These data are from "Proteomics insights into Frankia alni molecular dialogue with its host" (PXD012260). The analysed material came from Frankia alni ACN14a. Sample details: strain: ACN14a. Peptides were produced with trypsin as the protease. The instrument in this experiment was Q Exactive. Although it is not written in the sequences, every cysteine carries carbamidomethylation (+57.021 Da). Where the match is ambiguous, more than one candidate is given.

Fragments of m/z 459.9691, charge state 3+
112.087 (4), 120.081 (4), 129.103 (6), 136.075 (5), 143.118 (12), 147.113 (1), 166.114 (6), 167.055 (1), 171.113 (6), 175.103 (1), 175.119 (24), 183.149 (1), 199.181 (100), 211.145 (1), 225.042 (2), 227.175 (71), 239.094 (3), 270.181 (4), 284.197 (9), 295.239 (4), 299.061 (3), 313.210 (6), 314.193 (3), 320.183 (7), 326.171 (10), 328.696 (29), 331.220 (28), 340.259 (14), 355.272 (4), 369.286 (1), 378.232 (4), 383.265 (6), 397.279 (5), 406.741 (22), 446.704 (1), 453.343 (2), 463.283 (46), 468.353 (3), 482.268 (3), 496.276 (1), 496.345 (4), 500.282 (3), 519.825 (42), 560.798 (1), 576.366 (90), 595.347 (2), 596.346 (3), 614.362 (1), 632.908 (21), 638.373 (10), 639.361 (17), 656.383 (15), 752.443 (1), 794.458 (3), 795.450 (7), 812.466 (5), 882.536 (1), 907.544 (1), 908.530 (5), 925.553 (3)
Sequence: LLLLLGVPLDRR
ID confidence: high
Modifications: none
Mass error: -0.9 ppm
Share of listed intensity explained: 92%
Backbone bonds with an ion: 9 of 11
Protein match: Adenylate cyclase (FRAAL6555, Q0RBK6)
Organism: Frankia alni
Observed mass: 1376.885 Da
Fragment annotation: 112.087 imm. R-NH3; 143.118 internal LG-CO; 166.114 y2 2+; 171.113 internal LG; 175.119 y1; 183.149 internal PL-CO; 199.181 a2; 211.145 internal PL; 227.175 b2; 270.181 internal LGV; 284.197 internal LLG; 313.210 y2-H2O; 314.193 y2-NH3; 320.183 y5-NH3 2+; 326.171 internal PLD; 328.696 y5 2+; 331.220 y2; 340.259 b3; 378.232 y6 2+; 383.265 internal LLGV; 397.279 internal LLLG; 406.741 y7 2+; 453.343 b4; 463.283 y8 2+; 482.268 internal PLDR; 519.825 y9 2+; 576.366 y10 2+; 632.908 y11 2+; 638.373 y5-H2O; 639.361 y5-NH3; 656.383 y5; 794.458 y7-H2O; 795.450 y7-NH3; 812.466 y7; 907.544 y8-H2O; 908.530 y8-NH3; 925.553 y8